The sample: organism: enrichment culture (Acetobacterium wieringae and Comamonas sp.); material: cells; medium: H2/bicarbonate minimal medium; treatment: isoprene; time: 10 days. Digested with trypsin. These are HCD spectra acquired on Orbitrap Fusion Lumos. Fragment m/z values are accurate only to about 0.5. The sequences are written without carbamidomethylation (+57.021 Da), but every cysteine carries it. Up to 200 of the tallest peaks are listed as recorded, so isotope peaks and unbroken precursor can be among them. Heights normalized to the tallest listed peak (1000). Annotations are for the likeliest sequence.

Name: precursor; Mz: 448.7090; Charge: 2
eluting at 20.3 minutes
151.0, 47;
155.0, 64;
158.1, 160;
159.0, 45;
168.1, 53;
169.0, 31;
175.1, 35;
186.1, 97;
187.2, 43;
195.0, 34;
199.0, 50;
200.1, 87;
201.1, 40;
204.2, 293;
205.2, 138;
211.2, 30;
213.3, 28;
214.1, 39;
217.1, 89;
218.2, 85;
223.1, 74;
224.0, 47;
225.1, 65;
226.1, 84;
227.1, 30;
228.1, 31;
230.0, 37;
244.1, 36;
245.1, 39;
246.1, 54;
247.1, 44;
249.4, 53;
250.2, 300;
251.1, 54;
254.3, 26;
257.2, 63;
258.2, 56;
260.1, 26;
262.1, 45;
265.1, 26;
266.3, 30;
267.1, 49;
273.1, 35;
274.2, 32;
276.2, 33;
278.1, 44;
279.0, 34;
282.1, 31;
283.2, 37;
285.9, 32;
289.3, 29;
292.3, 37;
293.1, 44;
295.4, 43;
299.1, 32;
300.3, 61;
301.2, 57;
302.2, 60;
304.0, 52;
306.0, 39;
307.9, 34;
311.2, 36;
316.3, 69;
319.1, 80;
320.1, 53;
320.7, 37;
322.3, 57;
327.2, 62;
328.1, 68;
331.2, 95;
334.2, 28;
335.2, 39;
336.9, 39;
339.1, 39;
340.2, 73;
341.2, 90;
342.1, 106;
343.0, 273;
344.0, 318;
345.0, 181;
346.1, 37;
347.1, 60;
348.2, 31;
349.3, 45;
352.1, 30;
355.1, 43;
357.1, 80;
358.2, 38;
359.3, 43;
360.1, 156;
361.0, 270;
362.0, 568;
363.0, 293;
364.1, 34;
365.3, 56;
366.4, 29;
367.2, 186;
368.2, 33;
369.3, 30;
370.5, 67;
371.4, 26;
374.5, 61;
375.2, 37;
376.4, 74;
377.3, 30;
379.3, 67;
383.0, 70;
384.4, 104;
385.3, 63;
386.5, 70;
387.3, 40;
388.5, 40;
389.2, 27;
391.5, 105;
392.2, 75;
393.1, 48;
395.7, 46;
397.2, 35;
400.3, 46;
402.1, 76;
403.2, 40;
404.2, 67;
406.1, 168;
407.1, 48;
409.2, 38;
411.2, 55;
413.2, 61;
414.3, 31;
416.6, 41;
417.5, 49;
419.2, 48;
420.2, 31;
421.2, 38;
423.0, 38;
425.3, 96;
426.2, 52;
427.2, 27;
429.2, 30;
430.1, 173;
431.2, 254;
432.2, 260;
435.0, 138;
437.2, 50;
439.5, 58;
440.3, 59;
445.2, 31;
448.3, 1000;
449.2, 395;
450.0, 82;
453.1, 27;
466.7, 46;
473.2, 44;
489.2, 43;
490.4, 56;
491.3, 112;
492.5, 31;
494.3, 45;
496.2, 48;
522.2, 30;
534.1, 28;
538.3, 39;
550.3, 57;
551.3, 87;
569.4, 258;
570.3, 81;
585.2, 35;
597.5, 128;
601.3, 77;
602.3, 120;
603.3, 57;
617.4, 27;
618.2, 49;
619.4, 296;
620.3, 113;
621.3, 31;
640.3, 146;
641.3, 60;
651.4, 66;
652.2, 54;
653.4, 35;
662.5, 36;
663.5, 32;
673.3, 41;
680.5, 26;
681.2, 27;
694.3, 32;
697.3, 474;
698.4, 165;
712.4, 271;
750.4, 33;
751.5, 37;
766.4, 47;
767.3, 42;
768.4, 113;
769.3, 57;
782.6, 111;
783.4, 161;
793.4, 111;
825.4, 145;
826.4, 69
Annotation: y2+ +GK 204.2, y3+ +D 319.1, y5+ +YS 569.4, y6+ +A 640.3, y7+ +G 697.3, y8+ +A 768.4, y9+ +G 825.4, b3+ +AGA 200.1, b4+ +G 257.2, b5+ +A 328.1, b6+ +Y 491.3, y2-H2O+ 186.1, y3-NH3+ 302.2, b6-H2O+ 473.2, b6+ 13C 492.5, y5+ 13C 570.3, y6+ 13C 641.3, y7+ 13C 698.4, y8+ 13C 769.3, y9+ 13C 826.4
Top candidate: AGAGAYSDGK 0.99
Modifications: none
Monoisotopic mass: 895.4036 Da
Precursor error: -0.1 ppm
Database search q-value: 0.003
Precursor neutral mass: 895.403 Da
Specificity: one end was not made by the enzyme
Order taken from the database: G9-K10